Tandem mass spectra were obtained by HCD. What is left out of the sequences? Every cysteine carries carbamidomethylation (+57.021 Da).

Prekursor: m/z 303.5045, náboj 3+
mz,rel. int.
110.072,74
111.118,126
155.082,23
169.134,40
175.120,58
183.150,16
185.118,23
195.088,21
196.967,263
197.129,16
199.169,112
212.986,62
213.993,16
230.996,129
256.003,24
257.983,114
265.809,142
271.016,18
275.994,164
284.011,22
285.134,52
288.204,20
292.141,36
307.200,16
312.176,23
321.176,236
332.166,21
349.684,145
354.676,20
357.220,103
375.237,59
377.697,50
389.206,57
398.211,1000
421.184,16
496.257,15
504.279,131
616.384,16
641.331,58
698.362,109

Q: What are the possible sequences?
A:
1. LPGHESLR, near certain, 99%

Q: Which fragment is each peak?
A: 175.120 (y1 +R), 288.204 (y2 +L), 375.237 (y3 +S), 504.279 (y4 +E), 321.176 (y5++ +H), 698.362 (y6 +G), 349.684 (y6++), 398.211 (y7++ +P), 265.809 (y7+++), 389.206 (y7-H2O++), 183.150 (a2), 155.082 (internal-PG), 195.088 (internal-GH), 292.141 (internal-PGH), 421.184 (internal-PGHE), 110.072 (immonium H)